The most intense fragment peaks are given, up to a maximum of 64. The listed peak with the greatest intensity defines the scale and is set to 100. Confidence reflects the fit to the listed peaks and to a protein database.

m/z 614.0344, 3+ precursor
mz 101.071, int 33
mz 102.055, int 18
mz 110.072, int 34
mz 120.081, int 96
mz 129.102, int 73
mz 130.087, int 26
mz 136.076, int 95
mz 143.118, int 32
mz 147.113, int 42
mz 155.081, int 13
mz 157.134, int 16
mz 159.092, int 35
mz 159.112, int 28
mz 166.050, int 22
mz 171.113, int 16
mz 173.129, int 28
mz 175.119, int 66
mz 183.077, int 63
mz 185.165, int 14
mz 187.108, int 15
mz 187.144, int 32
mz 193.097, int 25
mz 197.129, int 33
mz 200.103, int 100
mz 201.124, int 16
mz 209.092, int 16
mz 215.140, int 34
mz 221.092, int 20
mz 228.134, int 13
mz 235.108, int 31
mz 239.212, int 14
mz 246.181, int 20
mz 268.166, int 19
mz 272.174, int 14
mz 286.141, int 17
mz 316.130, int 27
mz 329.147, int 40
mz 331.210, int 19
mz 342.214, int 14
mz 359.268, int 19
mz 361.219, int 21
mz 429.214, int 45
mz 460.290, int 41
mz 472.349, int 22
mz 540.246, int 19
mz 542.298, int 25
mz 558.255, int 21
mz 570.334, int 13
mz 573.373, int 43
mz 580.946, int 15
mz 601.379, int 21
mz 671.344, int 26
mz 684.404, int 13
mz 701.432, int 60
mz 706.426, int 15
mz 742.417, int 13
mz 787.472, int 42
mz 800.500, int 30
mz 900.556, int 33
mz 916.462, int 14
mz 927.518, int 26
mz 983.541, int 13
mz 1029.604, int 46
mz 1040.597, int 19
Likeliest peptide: LTALDKDGLLVQLVSVR 99%
Modified residues: none; Molecular formula: C82H146N22O25; Monoisotopic mass: 1839.0829 Da; Intensity explained: 27%; Neutral mass: 1839.081 Da; Order not shown by the fragments: L1-T2, A3-L9, S15-V16
Fragment matches:
ion	m/z
y1	175.119
y6	701.432
y5	573.373
y4	460.290
b2	215.140
Imm-Q	101.071
b2-18	197.129
a2	187.144
y7	800.500
b9	927.518
y3	361.219
b10	1040.597
b3-18	268.166
int(DGL)	286.141
y6-18^2	342.214
b11^2	570.334
y6-17	684.404
Probably mixed in: AQELWELIVK (2+), giving y1 147.113, b2 200.103, y2 246.181, b3 329.147, y3 359.268, y4 472.349, y6 787.472, y7 900.556, y8 1029.604

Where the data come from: The material is from Drosophila melanogaster. The study asks how piRNA precursors from dual-strand clusters in Drosophila ovaries are exported from the nucleus, and identifies Bootlegger and Nxf3 as required factors. Nxf3 was immunoprecipitated from wild-type ovaries and its co-purifying proteins were identified by mass spectrometry. Sample conditions: strain: w1118; material: ovary; genotype: wild type (control); time: 3-5 days old; treatment: Nxf3 immunoprecipitation; extract: anti-Nxf3 immunoprecipitate, on-bead trypsin digest. The proteins underwent trypsin digestion. Instrument: Q Exactive HF (fragmentation by HCD).